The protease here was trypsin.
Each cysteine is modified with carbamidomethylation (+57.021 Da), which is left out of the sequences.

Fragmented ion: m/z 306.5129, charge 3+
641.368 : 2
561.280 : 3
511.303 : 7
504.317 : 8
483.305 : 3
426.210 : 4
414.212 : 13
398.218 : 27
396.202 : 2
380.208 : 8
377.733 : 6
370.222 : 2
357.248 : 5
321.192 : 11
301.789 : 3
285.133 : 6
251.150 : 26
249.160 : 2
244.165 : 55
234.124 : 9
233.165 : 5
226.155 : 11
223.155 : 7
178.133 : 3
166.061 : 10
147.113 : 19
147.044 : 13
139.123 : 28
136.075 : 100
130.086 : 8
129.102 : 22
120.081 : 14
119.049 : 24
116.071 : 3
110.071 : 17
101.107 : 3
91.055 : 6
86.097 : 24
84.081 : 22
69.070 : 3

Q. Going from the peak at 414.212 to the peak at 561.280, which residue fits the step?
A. Taking the difference yields 147.068, in agreement with phenylalanine (F), residue mass 147.068.

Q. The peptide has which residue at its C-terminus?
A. Lysine, K.

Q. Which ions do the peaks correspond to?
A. {"136.075": "imm. Y", "244.165": "y2", "398.218": "internal LHF", "251.150": "internal LH", "86.097": "imm. L/I", "84.081": "imm. K-NH3", "129.102": "y1-H2O", "147.113": "y1", "110.071": "imm. H", "120.081": "imm. F", "414.212": "b3", "226.155": "y2-H2O", "321.192": "y5++", "504.317": "y4", "130.086": "y1-NH3", "223.155": "internal LH-CO", "511.303": "internal LHFI", "285.133": "internal HF", "377.733": "y6++", "357.248": "y3", "101.107": "imm. K", "561.280": "b4", "249.160": "a2", "396.202": "b3-H2O"}

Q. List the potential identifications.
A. {"YLHFIPK": "near certain"}

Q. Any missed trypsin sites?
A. Count: 0.